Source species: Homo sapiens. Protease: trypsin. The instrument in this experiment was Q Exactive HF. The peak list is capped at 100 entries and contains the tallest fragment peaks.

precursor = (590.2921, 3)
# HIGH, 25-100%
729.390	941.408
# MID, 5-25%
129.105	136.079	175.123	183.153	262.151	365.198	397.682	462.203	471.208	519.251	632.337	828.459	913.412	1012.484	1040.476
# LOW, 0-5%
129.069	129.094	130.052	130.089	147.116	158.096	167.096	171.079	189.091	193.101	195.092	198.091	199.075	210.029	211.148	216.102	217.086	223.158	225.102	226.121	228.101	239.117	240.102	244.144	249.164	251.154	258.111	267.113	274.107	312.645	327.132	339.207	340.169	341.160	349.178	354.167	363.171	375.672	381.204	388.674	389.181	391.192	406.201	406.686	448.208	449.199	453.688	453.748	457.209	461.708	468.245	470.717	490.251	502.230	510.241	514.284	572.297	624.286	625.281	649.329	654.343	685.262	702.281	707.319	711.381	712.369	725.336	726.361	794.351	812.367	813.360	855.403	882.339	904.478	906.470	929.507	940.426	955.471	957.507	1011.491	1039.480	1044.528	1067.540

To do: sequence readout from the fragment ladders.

The neutral mass calculated from the precursor m/z 590.2921 and charge 3+ is 1767.854 Da.

We read the y series from the C-terminus, starting from water plus a proton (19.018):
y2 262.151: +243.133 = perhaps D + K, or R + S (order unknown)
y3 391.192: +129.041 = E
y4 519.251: +128.059 = Q
y5 632.337: +113.086 = L/I
y6 729.390: +97.053 = P
y7 828.459: +99.069 = V
y8 957.507: +129.048 = maybe E
y9 1044.528: +87.021 = S
From the last y ion to the intact peptide (MH+): 724.33 = a gap, not read here

b series (read from the N-terminus; start 1.007, a proton):
b2 244.144: +243.137 = perhaps D + K, or R + S (order unknown)
b3 381.204: +137.060 = H
b4 510.241: +129.037 = E
b5 624.286: +114.045 = N
b6 725.336: +101.050 = T
b7 812.367: +87.031 = S
b8 941.408: +129.041 = maybe E
b9 1040.476: +99.068 = V

Reading, N- to C-terminus: (243.137 Da)HENTS(129.041 Da)VPLQE(243.133 Da) (unresolved stretches are given as masses). L is written for L/I.

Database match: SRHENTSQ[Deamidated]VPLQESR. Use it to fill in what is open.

243.137 Da is SR, whose residues add up to 243.133.
129.041 Da is Q[Deamidated], whose residues add up to 129.043.
243.133 Da is SR, whose residues add up to 243.133.
Calculated mass 1767.850 Da; observed 1767.854 Da.

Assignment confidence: confident
Assignments: y2+ +SR = 262.151, y3+ +E = 391.192, y4+ +Q = 519.251, y5+ +L = 632.337, y6+ +P = 729.390, y6++ = 365.198, y7+ +V = 828.459, y8+ +Q[Deamidated] = 957.507, y9+ +S = 1044.528, b2+ +SR = 244.144, b3+ +H = 381.204, b4+ +E = 510.241, b5+ +N = 624.286, b5++ = 312.645, b6+ +T = 725.336, b6++ = 363.171, b7+ +S = 812.367, b7++ = 406.686, b8+ +Q[Deamidated] = 941.408, b8++ = 471.208, b9+ +V = 1040.476, y4-NH3+ = 502.230, y6-H2O+ = 711.381, y6-NH3+ = 712.369, b6-H2O+ = 707.319, b6-H2O++ = 354.167, b7-H2O+ = 794.351, b7-H2O++ = 397.682, b8-H2O++ = 462.203, a8+ = 913.412, a9+ = 1012.484, int(PLQE) = 468.245